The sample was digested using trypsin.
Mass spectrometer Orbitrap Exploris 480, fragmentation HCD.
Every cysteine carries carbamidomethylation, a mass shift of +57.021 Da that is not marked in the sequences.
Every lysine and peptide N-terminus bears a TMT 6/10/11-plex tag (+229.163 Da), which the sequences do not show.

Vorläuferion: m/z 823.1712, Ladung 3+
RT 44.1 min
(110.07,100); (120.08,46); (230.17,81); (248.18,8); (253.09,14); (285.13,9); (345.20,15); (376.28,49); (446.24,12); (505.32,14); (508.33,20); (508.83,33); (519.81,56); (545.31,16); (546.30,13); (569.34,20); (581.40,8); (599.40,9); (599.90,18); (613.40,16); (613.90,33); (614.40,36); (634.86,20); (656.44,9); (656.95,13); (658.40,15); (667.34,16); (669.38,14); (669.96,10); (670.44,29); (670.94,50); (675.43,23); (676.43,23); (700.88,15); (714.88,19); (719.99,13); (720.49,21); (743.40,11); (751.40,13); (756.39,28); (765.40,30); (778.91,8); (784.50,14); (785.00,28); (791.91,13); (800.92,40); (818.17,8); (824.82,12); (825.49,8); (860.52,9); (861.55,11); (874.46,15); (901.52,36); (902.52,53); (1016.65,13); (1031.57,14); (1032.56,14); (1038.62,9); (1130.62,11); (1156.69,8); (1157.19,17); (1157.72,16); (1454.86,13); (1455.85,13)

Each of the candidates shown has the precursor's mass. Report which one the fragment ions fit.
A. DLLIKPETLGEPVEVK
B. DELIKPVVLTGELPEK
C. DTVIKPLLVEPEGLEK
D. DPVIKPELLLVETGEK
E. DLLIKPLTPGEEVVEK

The answer is C.

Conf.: 99%
Labelled peaks:
230.17,whole tag
345.20,b1
376.28,y1
446.24,b2
505.32,y2
508.33,b5^2
545.31,b3
613.40,b7^2
658.40,b4
675.43,y4
901.52,y6